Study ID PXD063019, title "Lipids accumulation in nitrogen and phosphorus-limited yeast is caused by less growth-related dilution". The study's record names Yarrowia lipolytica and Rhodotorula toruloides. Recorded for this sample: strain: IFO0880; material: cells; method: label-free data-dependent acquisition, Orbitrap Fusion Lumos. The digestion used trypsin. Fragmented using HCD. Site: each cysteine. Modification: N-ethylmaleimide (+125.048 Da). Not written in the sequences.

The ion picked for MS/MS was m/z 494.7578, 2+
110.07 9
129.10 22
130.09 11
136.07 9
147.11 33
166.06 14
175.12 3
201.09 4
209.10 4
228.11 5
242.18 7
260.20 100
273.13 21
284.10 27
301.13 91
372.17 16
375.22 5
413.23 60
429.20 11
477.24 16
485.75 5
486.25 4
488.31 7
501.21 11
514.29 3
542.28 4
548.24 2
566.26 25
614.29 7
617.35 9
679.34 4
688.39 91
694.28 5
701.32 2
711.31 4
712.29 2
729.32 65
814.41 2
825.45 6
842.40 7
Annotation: 147.11 (y1 +K); 260.20 (y2 +I); 375.22 (y3 +D); 488.31 (y4 +L); 617.35 (y5 +E); 688.39 (y6 +A); 825.45 (y7 +H); 413.23 (y7²⁺); 301.13 (b2 +YH); 372.17 (b3 +A); 501.21 (b4 +E); 614.29 (b5 +L); 729.32 (b6 +D); 842.40 (b7 +I); 129.10 (y1-H2O); 130.09 (y1-NH3); 242.18 (y2-H2O); 711.31 (b6-H2O); 273.13 (a2); 701.32 (a6); 485.75 (precursor-H2O²⁺); 486.25 (precursor-NH3²⁺); 201.09 (int AE); 209.10 (int HA); 429.20 (int AELD); 110.07 (Imm-H); 136.07 (Imm-Y)
Call: YHAELDIK 99%
Monoisotopic mass: 987.5025 Da
Mass error: -1.5 ppm
Share of listed intensity explained: 85%
Cleavages seen: 7 of 7
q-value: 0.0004
Observed mass: 987.501 Da